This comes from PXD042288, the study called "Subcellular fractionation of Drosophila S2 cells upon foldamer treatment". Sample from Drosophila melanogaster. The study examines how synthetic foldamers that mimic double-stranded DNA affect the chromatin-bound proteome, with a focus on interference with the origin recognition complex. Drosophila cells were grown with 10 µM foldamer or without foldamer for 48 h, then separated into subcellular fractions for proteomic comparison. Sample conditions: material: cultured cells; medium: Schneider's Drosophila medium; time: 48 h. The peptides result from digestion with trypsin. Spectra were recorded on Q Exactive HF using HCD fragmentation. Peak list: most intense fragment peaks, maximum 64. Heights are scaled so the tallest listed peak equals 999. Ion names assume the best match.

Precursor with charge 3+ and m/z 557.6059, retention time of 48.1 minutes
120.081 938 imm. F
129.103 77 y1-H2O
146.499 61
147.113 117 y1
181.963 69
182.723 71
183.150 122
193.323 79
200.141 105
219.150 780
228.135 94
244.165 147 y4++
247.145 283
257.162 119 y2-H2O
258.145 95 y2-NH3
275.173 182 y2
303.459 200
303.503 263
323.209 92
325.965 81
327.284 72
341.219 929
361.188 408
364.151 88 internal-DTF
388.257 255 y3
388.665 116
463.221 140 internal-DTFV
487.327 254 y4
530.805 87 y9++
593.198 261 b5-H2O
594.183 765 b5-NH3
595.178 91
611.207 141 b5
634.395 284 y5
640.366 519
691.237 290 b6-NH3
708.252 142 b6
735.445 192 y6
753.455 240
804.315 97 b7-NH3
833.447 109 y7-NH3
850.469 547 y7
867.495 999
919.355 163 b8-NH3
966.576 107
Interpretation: QDDHDPIDTFVIQK (0.99)
Formula: C73H111N19O26
Share of listed intensity explained: 49%
From protein: Activity-regulated cytoskeleton associated protein 1 (Arc1, Q7K1U0)
Protein positions: 137-150
Protein's organism: Drosophila melanogaster
Precursor neutral mass: 1669.796 Da
Another precursor seems to contribute: FVNLGIEPPK (2+), giving 247.145 -> b2, 341.219 -> y3, 361.188 -> b3, 640.366 -> y6, 753.455 -> y7, 867.495 -> y8